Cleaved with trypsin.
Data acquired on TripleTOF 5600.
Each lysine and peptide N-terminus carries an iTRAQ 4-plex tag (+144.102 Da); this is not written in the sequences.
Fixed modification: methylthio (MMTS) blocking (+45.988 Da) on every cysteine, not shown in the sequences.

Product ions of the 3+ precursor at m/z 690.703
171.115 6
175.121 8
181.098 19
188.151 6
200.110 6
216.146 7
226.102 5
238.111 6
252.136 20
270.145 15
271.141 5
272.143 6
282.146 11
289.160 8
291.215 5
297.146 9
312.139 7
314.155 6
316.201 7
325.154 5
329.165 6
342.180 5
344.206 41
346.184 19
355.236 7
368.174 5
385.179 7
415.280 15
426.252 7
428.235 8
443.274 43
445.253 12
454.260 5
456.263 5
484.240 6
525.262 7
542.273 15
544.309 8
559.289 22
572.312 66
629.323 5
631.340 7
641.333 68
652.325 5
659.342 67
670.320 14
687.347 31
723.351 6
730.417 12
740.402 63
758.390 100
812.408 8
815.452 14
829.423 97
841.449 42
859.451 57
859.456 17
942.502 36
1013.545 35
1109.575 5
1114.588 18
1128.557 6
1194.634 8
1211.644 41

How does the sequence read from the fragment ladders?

Precursor: m/z 690.703; charge: 3+; neutral mass: 2069.087 Da.

y ions read from the C-terminal end; the starting point is water plus a proton (19.018):
y1 175.121: +156.103 = R
y2 289.160: +114.039 = N
y3 346.184: +57.024 = G
y4 445.253: +99.069 = V
y5 559.289: +114.036 = N
y6 687.347: +128.058 = Q
y7 758.390: +71.043 = A
y8 829.423: +71.033 = A
y9 942.502: +113.079 = L/I
y10 1013.545: +71.043 = A
y11 1114.588: +101.043 = T
y12 1211.644: +97.056 = P
MH+ - last y ion: 858.45 = residues not identified by this step

Reading the b ions from the N-terminus, with a proton (1.007) as the start:
b1 216.146: +215.139 = A with the terminal +144.10
b2 344.206: +128.060 = Q
b3 443.274: +99.068 = V
b4 572.312: +129.038 = E
b5 659.342: +87.030 = S
b7 859.456: +200.114 = a gap (could be L/I + S, or T + V, in either order)

The steps fix AQVES[200.114]PTALAAQNVGNR, where a mass stands for residues that they leave open. Each L may be isoleucine.

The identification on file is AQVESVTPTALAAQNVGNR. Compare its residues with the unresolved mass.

Gap 200.114 -> VT (200.116)
Peptide mass: 2069.099 Da (calculated).

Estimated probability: 99%
Assignments: y1 175.121 | a1 188.151 | b1 216.146 | int. PTA 270.145 | int. AAQ 271.141 | y2 289.160 | b2 344.206 | y3 346.184 | int. AAQN 385.179 | a3 415.280 | b3-NH3 426.252 | b3 443.274 | y4 445.253 | int. PTALA 454.260 | y5-NH3 542.273 | y5 559.289 | b4 572.312 | b5-H2O 641.333 | b5 659.342 | y6-NH3 670.320 | y6 687.347 | b6-H2O 740.402 | y7 758.390 | y8-NH3 812.408 | y8 829.423 | b7-H2O 841.449 | b7 859.456 | y9 942.502 | y10 1013.545 | y11 1114.588 | y12-NH3 1194.634 | y12 1211.644